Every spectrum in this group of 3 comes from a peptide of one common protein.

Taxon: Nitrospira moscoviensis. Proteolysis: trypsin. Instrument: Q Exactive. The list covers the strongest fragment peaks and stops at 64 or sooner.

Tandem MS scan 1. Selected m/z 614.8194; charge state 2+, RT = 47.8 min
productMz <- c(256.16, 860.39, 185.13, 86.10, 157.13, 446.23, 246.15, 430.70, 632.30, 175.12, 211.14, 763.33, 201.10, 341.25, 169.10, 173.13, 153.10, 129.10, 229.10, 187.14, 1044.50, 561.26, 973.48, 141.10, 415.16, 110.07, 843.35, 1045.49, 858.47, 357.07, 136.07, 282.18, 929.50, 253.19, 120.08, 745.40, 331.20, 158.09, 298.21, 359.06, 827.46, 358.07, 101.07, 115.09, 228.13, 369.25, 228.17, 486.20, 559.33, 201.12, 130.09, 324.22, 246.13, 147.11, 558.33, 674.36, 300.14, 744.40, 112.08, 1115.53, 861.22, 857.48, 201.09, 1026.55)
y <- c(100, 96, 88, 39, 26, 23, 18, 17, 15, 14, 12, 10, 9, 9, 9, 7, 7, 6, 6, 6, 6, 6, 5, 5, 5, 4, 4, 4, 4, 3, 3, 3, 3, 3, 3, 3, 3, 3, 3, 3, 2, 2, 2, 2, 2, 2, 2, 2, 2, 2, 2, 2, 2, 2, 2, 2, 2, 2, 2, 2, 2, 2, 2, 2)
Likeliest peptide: LAALPMADAEAR (high, 99%)
Fragment ions:
175.12 → y1
246.15 → y2
446.23 → y4
561.26 → y5
632.30 → y6
763.33 → y7
860.39 → y8
430.70 → y8++
973.48 → y9
1044.50 → y10
185.13 → b2
256.16 → b3
369.25 → b4
158.09 → y1-NH3
843.35 → y8-NH3
157.13 → a2
228.17 → a3
341.25 → a4
201.09 → internal AE
201.10 → internal PM-CO
211.14 → internal LP
229.10 → internal PM
282.18 → internal ALP
300.14 → internal PMA
415.16 → internal PMAD
486.20 → internal PMADA
86.10 → L/I immonium

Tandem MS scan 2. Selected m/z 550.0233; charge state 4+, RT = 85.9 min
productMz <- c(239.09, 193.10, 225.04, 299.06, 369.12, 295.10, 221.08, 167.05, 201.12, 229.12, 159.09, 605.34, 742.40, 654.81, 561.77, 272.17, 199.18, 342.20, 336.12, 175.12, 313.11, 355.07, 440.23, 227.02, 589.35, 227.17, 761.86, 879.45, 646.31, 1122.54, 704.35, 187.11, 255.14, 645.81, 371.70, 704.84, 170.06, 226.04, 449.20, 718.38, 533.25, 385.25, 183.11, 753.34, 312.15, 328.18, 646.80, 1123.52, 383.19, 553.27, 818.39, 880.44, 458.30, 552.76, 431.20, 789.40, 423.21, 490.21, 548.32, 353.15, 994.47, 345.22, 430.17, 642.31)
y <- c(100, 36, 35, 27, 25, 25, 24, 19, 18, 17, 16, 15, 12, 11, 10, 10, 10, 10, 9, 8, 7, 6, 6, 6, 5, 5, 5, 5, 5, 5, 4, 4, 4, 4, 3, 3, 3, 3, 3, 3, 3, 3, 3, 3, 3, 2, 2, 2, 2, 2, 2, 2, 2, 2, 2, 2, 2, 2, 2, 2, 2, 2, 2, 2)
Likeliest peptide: GYDLLIDVWGADHHGYIPR (high, 99%)
Fragment ions:
175.12 → y1
272.17 → y2
385.25 → y3
548.32 → y4
605.34 → y5
742.40 → y6
371.70 → y6++
879.45 → y7
440.23 → y7++
994.47 → y8
1122.54 → y10
561.77 → y10++
654.81 → y11++
704.35 → y12++
761.86 → y13++
818.39 → y14++
336.12 → b3
449.20 → b4
255.14 → y2-NH3
552.76 → y10-H2O++
645.81 → y11-H2O++
753.34 → y13-NH3++
193.10 → a2
328.18 → internal IDV
342.20 → internal DLL
430.17 → internal WGAD
159.09 → W immonium
553.27 → y10-H2O++ isotope
646.31 → y11-H2O++ isotope

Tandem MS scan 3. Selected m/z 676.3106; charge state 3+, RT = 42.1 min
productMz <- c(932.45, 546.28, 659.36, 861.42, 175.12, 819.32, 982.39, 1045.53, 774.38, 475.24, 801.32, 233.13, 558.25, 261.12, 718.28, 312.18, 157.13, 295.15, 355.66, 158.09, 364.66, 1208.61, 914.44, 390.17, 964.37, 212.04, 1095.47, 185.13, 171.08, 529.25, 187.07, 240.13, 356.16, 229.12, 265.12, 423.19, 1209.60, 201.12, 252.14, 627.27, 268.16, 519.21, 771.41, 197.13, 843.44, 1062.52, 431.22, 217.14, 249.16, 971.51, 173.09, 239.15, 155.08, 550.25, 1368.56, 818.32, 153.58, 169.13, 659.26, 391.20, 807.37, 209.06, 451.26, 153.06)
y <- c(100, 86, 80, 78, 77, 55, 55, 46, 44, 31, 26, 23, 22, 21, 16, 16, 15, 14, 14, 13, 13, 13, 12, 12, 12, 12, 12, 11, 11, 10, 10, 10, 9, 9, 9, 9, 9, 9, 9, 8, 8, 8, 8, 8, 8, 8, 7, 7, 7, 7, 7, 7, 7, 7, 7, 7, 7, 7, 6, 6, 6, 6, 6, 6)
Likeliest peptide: KQDGEC(+57.02)TYLASDIAYHR (high, 99%)
Fragment ions:
175.12 → y1
312.18 → y2
475.24 → y3
546.28 → y4
659.36 → y5
774.38 → y6
861.42 → y7
431.22 → y7++
932.45 → y8
1045.53 → y9
1208.61 → y10
558.25 → b5
718.28 → b6
819.32 → b7
982.39 → b8
1095.47 → b9
627.27 → b11++
1368.56 → b12
158.09 → y1-NH3
295.15 → y2-NH3
529.25 → y4-NH3
914.44 → y8-H2O
239.15 → b2-H2O
240.13 → b2-NH3
801.32 → b7-H2O
964.37 → b8-H2O
157.13 → internal LA-CO
185.13 → internal LA
187.07 → internal GE
201.12 → internal DI-CO
229.12 → internal DI
265.12 → internal TY

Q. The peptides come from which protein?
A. Arginine--tRNA ligase (argS, A0A0K2GGE3).

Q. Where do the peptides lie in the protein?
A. LAALPMADAEAR (227-238), KQDGECTYLASDIAYHR (314-330), GYDLLIDVWGADHHGYIPR (336-354).

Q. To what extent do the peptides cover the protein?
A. covered=48; length=576 residues; coverage=8%